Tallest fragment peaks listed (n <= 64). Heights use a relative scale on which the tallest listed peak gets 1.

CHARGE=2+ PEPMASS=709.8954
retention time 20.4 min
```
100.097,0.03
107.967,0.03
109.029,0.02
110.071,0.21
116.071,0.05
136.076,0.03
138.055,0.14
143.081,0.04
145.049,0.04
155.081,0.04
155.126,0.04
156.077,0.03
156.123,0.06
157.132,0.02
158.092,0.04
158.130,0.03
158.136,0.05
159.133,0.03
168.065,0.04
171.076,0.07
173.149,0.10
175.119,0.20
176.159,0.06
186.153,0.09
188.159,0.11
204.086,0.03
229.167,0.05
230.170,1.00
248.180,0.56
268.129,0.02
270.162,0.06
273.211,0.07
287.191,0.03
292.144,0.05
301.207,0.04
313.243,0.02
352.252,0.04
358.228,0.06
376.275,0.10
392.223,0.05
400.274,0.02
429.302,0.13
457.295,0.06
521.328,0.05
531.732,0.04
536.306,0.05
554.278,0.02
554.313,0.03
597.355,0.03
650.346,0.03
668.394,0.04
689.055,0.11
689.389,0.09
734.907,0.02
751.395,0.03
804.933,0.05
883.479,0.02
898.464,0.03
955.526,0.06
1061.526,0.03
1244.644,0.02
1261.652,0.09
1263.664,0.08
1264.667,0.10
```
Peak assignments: 376.28 y1 +K(+229.16), 536.31 y2 +C(+57.02), 650.35 y3 +N, 751.40 y4 +T, 898.46 y5 +F, 1061.53 y6 +Y, 521.33 b2 +K(+229.16)Y, 668.39 b3 +F, 883.48 b5 +TN, 136.08 imm(Y), 230.17 whole tag
Plausible peptides:
* K(+229.16)YFTNC(+57.02)K(+229.16) (prob. 85%)
PTMs: a TMT 6/10/11-plex tag on K1, carbamidomethylation on C6 and a TMT 6/10/11-plex tag on K7
Error: -2.2 ppm
Intensity explained: 28%
Bond coverage: 6 of 6
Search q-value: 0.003
Source protein: Transforming growth factor-beta-induced protein ig-h3 (TGFBI, Q15582)
Organism: Homo sapiens
Measured neutral mass: 1417.776 Da
Order not shown by the fragments: none

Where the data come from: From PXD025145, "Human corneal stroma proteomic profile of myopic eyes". Material from Homo sapiens was analysed. Digested with trypsin. The spectra come from Q Exactive, and fragmentation was by HCD.